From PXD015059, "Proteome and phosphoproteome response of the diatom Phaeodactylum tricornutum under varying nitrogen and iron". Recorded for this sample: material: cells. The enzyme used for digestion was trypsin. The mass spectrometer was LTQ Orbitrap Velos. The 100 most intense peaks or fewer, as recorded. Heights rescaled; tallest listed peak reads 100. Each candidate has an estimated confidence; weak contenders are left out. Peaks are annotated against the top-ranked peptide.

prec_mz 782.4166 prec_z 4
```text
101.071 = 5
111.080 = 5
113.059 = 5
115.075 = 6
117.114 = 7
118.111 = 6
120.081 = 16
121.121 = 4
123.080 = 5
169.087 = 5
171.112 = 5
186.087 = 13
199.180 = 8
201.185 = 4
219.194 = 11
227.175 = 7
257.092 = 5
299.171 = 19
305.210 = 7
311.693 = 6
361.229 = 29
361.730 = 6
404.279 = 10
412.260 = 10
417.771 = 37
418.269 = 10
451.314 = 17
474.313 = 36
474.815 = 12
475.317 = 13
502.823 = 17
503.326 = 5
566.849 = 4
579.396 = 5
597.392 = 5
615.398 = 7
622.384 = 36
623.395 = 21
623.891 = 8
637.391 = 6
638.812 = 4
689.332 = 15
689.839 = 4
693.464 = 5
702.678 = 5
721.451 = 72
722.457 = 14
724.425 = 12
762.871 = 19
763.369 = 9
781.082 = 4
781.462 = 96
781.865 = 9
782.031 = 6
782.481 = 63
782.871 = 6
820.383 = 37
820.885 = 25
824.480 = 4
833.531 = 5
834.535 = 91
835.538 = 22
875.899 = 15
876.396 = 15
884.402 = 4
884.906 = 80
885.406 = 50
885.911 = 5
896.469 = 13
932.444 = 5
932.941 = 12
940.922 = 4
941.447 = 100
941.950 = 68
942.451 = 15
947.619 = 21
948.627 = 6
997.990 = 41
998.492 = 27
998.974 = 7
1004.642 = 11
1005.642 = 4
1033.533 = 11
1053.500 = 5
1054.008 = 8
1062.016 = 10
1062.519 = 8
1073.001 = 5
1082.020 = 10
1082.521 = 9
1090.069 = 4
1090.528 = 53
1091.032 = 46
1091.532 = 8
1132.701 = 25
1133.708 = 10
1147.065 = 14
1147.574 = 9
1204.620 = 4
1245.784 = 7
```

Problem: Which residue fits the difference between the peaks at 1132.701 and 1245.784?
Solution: A gap of 113.083 fits leucine or isoleucine (L/I), residue mass 113.084.

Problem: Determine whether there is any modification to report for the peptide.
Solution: Yes: an iTRAQ 8-plex tag on the N-terminus and an iTRAQ 8-plex tag on K22.

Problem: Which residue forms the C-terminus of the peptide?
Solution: Lysine (K)

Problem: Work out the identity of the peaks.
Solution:
451.314	y_1
637.391	y_2
724.425	y_3
896.469	y_5
1033.533	y_6
638.812	y_8++
689.332	y_9++
762.871	y_10++
820.383	y_11++
884.906	y_12++
941.447	y_13++
997.990	y_14++
1062.016	y_15++
1090.528	y_16++
1147.065	y_17++
404.279	b_1
622.384	b_3
721.451	b_4
834.535	b_5
947.619	b_6
1004.642	b_7
1132.701	b_8
1245.784	b_9
875.899	y_12-H2O++
932.444	y_13-H2O++
932.941	y_13-NH3++
1053.500	y_15-NH3++
1082.020	y_16-NH3++
171.112	int. LG
186.087	int. GQ
199.180	int. LL-CO
227.175	int. LL
299.171	int. LGQ
101.071	imm(Q)
305.210	cleaved tag
117.114	reporter ion
118.111	reporter ion
121.121	reporter ion
689.839	y_9++ 13C
722.457	b_4 13C
763.369	y_10++ 13C
820.885	y_11++ 13C
835.538	b_5 13C
876.396	y_12-H2O++ 13C
885.406	y_12++ 13C
885.911	y_12++ 13C2
941.950	y_13++ 13C
942.451	y_13++ 13C2
948.627	b_6 13C
998.492	y_14++ 13C
1005.642	b_7 13C
1054.008	y_15-NH3++ 13C
1062.519	y_15++ 13C
1082.521	y_16-NH3++ 13C
1091.032	y_16++ 13C
1091.532	y_16++ 13C2
1133.708	b_8 13C
1147.574	y_17++ 13C

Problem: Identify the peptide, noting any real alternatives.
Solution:
- (itraq8)-VAFVLLGQLLEDFTNEHGDSWK(itraq8) - secure, 99%

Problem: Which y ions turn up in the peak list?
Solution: y1, y2, y3, y5, y6, y8, y9, y10, y11, y12, y13, y14, y15, y16 and y17.

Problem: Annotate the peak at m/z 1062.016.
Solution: m/z 1062.016 is assigned as y_15++, that is, the last 15 residues (QLLEDFTNEHGDSWK), charge 2+.

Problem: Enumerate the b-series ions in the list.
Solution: b1, b3, b4, b5, b6, b7, b8 and b9.